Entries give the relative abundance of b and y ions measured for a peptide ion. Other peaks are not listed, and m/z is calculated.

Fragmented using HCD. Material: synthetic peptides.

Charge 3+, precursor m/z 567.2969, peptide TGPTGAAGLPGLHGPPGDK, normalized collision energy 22
[147.113,4] <y1> | [159.076,15] <b2> | [256.129,11] <b3> | [354.177,9] <y7 2+> | [357.177,19] <b4> |
[414.198,11] <b5> | [416.214,1] <y4> | [439.230,2] <y9 2+> | [485.235,18] <b6> | [487.756,35] <y10 2+> |
[513.267,5] <y5> | [544.298,6] <y11 2+> | [556.273,16] <b7> | [565.801,6] <b13 2+> | [570.288,10] <y6> |
[572.809,69] <y12 2+> | [594.312,1] <b14 2+> | [608.328,73] <y13 2+> | [613.294,2] <b8> | [643.846,42] <y14 2+> |
[672.357,100] <y15 2+> | [707.347,6] <y7> | [722.881,28] <y16 2+> | [726.378,5] <b9> | [771.407,25] <y17 2+> |
[777.389,3] <b18 2+> | [799.918,5] <y18 2+> | [877.453,2] <y9> | [974.505,12] <y10>

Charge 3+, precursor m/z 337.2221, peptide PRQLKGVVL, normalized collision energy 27
[127.584,1] <b2 2+> | [132.102,100] <y1> | [231.170,5] <y2> | [248.156,1] <b4 2+> | [254.161,18] <b2> |
[312.203,21] <b5 2+> | [340.714,40] <b6 2+> | [382.220,14] <b3> | [390.248,84] <b7 2+> | [439.782,15] <b8 2+> |
[495.304,44] <b4> | [515.355,1] <y5> | [623.399,63] <b5> | [680.420,27] <b6> | [779.489,29] <b7>

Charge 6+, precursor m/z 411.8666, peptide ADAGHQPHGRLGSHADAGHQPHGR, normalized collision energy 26
[175.119,5] <y1> | [185.103,2] <y3 2+> | [187.071,14] <b2> | [232.140,10] <y2> | [233.630,30] <y4 2+> |
[287.148,5] <y8 3+> | [297.659,3] <y5 2+> | [349.169,7] <y10 3+> | [366.188,9] <y6 2+> | [369.199,12] <y3> |
[380.860,2] <b11 3+> | [394.699,9] <y7 2+> | [430.218,20] <y8 2+> | [452.189,3] <b5> | [466.252,100] <y4> |
[474.564,10] <b14 3+> | [487.731,23] <y9 2+> | [514.244,4] <b10 2+> | [523.250,21] <y10 2+> | [551.609,3] <y16 3+> |
[580.247,3] <b6> | [594.311,10] <y5> | [629.646,8] <y18 3+> | [711.343,5] <b14 2+>

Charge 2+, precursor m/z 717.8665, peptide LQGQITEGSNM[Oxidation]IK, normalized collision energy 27
[147.113,7] <y1> | [242.150,100] <b2> | [260.197,5] <y2> | [299.171,27] <b3> | [407.232,4] <y3> |
[427.230,40] <b4> | [448.213,1] <y8 2+> | [504.755,2] <y9 2+> | [521.275,6] <y4> | [540.314,21] <b5> |
[568.784,2] <y10 2+> | [597.295,4] <y11 2+> | [608.307,7] <y5> | [641.362,4] <b6> | [661.324,15] <y12 2+> |
[665.329,42] <y6> | [770.404,4] <b7> | [794.371,28] <y7> | [827.426,1] <b8> | [895.419,95] <y8> |
[914.458,1] <b9> | [1008.503,42] <y9> | [1028.501,1] <b10> | [1136.562,7] <y10> | [1193.583,84] <y11> |
[1288.620,1] <b12> | [1321.642,1] <y12>

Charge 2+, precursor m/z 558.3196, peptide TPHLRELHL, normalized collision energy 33
[132.102,8] <y1> | [199.108,17] <b2> | [269.161,61] <y2> | [334.198,4] <y5 2+> | [336.167,9] <b3> |
[382.245,6] <y3> | [424.243,7] <b7 2+> | [459.269,100] <y7 2+> | [492.772,34] <b8 2+> | [507.796,51] <y8 2+> |
[667.389,31] <y5> | [734.394,17] <b6> | [780.473,47] <y6> | [847.478,43] <b7> | [917.532,57] <y7> |
[984.537,5] <b8> | [1014.584,8] <y8>

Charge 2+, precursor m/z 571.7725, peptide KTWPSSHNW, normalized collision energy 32
[205.097,10] <y1> | [230.150,16] <b2> | [319.140,16] <y2> | [364.162,6] <y6 2+> | [412.706,13] <b7 2+> |
[416.229,11] <b3> | [456.199,21] <y3> | [457.201,3] <y7 2+> | [469.728,19] <b8 2+> | [543.231,10] <y4> |
[630.263,11] <y5> | [687.346,7] <b6> | [727.316,100] <y6> | [824.405,17] <b7> | [913.395,42] <y7> |
[938.448,4] <b8> | [1014.443,16] <y8>

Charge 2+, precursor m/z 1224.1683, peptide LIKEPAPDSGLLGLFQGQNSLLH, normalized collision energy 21
[156.077,17] <y1> | [269.161,15] <y2> | [355.270,9] <b3> | [469.277,10] <y4> | [484.313,60] <b4> |
[581.366,4] <b5> | [583.320,9] <y5> | [652.403,36] <b6> | [768.400,25] <y7> | [864.483,56] <b8> |
[896.458,16] <y8> | [898.471,9] <y17 2+> | [982.515,57] <y19 2+> | [1008.536,5] <b10> | [1033.549,8] <b20 2+> |
[1043.527,28] <y9> | [1047.037,37] <y20 2+> | [1090.092,19] <b21 2+> | [1111.084,61] <y21 2+> | [1121.620,11] <b11> |
[1146.634,100] <b22 2+> | [1156.611,14] <y10> | [1213.632,36] <y11> | [1234.704,32] <b12> | [1291.726,5] <b13> |
[1326.716,12] <y12> | [1404.810,16] <b14> | [1439.801,5] <y13> | [1496.822,8] <y14> | [1551.878,8] <b15> |
[1583.854,41] <y15> | [1795.934,29] <y17> | [1964.024,38] <y19>

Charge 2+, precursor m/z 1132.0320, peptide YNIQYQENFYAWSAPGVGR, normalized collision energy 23
[175.119,1] <y1> | [232.140,25] <y2> | [278.114,11] <b2> | [331.209,1] <y3> | [388.230,3] <y4> |
[391.198,7] <b3> | [485.283,100] <y5> | [519.256,12] <b4> | [556.320,29] <y6> | [643.352,48] <y7> |
[682.320,10] <b5> | [810.378,7] <b6> | [829.432,30] <y8> | [900.469,24] <y9> | [936.937,6] <y16 2+> |
[939.421,7] <b7> | [993.479,5] <y17 2+> | [1053.464,4] <b8> | [1063.532,19] <y10> | [1200.532,8] <b9> |
[1210.600,7] <y11> | [1324.643,8] <y12> | [1363.595,5] <b10> | [1434.632,9] <b11> | [1453.686,7] <y13> |
[1581.745,6] <y14> | [1620.712,5] <b12> | [1744.808,5] <y15> | [1778.781,3] <b14>

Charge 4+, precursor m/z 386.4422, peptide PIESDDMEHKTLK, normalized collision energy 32
[147.113,99] <y1> | [209.471,3] <y5 3+> | [211.144,100] <b2> | [245.173,2] <y4 2+> | [260.197,30] <y2> |
[296.165,4] <y7 3+> | [313.703,34] <y5 2+> | [340.187,67] <b3> | [361.245,38] <y3> | [378.224,14] <y6 2+> |
[427.219,43] <b4> | [443.744,30] <y7 2+> | [489.340,36] <y4> | [501.258,22] <y8 2+> | [542.246,29] <b5> |
[558.771,5] <y9 2+> | [602.287,5] <y10 2+> | [626.398,34] <y5> | [657.273,13] <b6> | [755.441,21] <y6> |
[886.482,4] <y7>

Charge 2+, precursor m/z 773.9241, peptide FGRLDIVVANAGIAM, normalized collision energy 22
[150.058,6] <y1> | [221.095,25] <y2> | [334.180,3] <y3> | [391.201,6] <y4> | [462.238,8] <y5> |
[486.287,3] <b9 2+> | [543.309,11] <b10 2+> | [576.281,9] <y6> | [578.827,29] <b11 2+> | [589.309,3] <b5> |
[607.338,100] <b12 2+> | [647.318,16] <y7> | [663.880,76] <b13 2+> | [699.399,45] <b14 2+> | [702.393,9] <b6> |
[746.387,14] <y8> | [801.462,20] <b7> | [845.455,3] <y9> | [900.530,34] <b8> | [971.567,19] <b9> |
[1085.610,9] <b10> | [1156.647,16] <b11> | [1213.669,34] <b12> | [1326.753,15] <b13>

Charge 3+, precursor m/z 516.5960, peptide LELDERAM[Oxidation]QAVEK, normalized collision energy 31
[147.113,14] <y1> | [243.134,37] <b2> | [276.155,14] <y2> | [375.224,4] <y3> | [446.261,3] <y4> |
[474.750,4] <y8 2+> | [539.271,45] <y9 2+> | [551.763,1] <b9 2+> | [587.282,1] <b10 2+> | [596.785,26] <y10 2+> |
[600.288,1] <b5> | [653.327,100] <y11 2+> | [701.338,1] <b12 2+> | [717.848,45] <y12 2+> | [756.389,1] <b6> |
[792.392,1] <y7>